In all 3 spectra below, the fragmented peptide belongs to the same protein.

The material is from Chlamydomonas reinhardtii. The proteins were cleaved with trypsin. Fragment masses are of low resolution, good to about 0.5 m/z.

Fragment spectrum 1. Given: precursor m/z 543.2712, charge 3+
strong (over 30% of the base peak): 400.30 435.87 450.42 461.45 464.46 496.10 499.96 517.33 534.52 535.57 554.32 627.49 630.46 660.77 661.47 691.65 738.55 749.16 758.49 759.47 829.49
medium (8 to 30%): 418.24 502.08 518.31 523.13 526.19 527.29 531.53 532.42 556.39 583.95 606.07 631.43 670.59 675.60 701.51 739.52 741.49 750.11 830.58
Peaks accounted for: 418.24 [y4], 517.33 [y5], 630.46 [y6], 701.51 [y7], 758.49 [y8], 829.49 [y9], 583.95 [y12 2+], 691.65 [y14 2+], 461.45 [y14 3+], 749.16 [y15 2+], 435.87 [b8 2+], 464.46 [b9 2+], 556.39 [b11 2+], 606.07 [b12 2+], 670.59 [b13 2+], 499.96 [b10 2+ or y15 3+], 741.49 [b15 2+ or y8-NH3], 518.31 [y5 isotope], 631.43 [y6 isotope], 759.47 [y8 isotope], 830.58 [y9 isotope]
Putative peptide: MDSKHEAAGALVEAAK
Conf.: high
Alternatives: none found

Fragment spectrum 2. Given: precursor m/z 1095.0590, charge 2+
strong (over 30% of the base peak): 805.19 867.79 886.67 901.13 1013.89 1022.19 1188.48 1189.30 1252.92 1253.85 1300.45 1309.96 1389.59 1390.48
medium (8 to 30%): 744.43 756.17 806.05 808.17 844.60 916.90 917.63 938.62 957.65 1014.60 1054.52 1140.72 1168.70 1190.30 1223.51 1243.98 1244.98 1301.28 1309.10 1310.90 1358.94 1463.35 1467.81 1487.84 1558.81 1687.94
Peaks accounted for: 1168.70 [y10], 1467.81 [y13], 808.17 [y14 2+], 938.62 [y17 2+], 1487.84 [b14], 744.43 [b14 2+], 1558.81 [b15], 1687.94 [b16], 844.60 [b16 2+], 957.65 [b18 2+], 1022.19 [b19 2+], 1014.60 [y9-NH3], 1140.72 [b11-H2O], 901.13 [b17 2+ or y16-H2O 2+]
Putative peptide: SLLGGFFGNKHEEAAELLEK
Conf.: high
Alternatives: none found

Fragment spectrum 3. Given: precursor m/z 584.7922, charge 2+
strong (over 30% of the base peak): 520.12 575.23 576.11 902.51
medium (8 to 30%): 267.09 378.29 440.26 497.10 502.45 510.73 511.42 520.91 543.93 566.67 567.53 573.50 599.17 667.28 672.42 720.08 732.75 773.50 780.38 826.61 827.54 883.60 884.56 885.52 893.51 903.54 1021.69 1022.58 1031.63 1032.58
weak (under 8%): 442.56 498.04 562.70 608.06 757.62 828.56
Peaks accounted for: 502.45 [y4], 773.50 [y7], 902.51 [y8], 1031.63 [y9], 267.09 [b2], 667.28 [b6], 780.38 [b7], 893.51 [b8], 1022.58 [b9], 884.56 [y8-H2O], 378.29 [b3-H2O or y7-H2O 2+], 903.54 [y8 isotope], 1032.58 [y9 isotope]
Putative peptide: HEEAAELLEK
Conf.: high
Alternatives: none found

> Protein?
Uncharacterized protein (CHLRE_02g099150v5, A8I1Y7).

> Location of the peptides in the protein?
SLLGGFFGNKHEEAAELLEK (21-40), HEEAAELLEK (31-40), MDSKHEAAGALVEAAK (68-83).

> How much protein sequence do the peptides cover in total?
The covered part amounts to 36 of 303 residues (12%).